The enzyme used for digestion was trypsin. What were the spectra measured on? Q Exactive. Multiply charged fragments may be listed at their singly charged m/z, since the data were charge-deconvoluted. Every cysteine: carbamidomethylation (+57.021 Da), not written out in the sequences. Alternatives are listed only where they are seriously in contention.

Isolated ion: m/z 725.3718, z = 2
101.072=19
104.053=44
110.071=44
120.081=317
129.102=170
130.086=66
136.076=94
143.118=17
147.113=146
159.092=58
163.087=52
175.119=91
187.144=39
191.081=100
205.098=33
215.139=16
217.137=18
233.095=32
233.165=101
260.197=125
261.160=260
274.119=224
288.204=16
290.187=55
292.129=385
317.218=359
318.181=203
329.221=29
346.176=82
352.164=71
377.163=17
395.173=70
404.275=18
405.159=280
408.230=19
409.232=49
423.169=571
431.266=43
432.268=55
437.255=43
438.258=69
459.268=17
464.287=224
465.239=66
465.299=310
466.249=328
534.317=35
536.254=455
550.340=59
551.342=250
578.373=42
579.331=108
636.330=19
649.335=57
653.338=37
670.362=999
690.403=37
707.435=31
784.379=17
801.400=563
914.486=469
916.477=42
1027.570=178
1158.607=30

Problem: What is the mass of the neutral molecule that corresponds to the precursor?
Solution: The calculation (m/z − 1.00728) × 2 returns 1448.729 Da.

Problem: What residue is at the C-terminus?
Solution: It is arginine (R).

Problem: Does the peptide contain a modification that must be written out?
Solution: Yes. On the peptide: carbamylation on the N-terminus.

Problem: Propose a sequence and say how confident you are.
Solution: (+43.01)-FTMLLMPNGNIR - 90%

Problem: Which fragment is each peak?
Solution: {"Imm-M": 104.053, "Imm-F": 120.081, "a1": 163.087, "y1": 175.119, "b1": 191.081, "int TM-CO": 205.098, "int TM": 233.095, "b2-H2O": 274.119, "y2": 288.204, "b2": 292.129, "int TML": 346.176, "a3": 395.173, "b3-H2O": 405.159, "b3": 423.169, "y4": 459.268, "b4": 536.254, "b5": 649.335, "y6-NH3": 653.338, "y6": 670.362, "y7-NH3": 784.379, "y7": 801.400, "y8": 914.486, "y9": 1027.570, "y10": 1158.607}

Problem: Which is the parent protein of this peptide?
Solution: Peptidase M24 domain-containing protein (NEMVEDRAFT_v1g171629, A7SKM1), residues 324 to 335.

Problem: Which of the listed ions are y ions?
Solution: y1, y2, y4, y6, y7, y8, y9 and y10.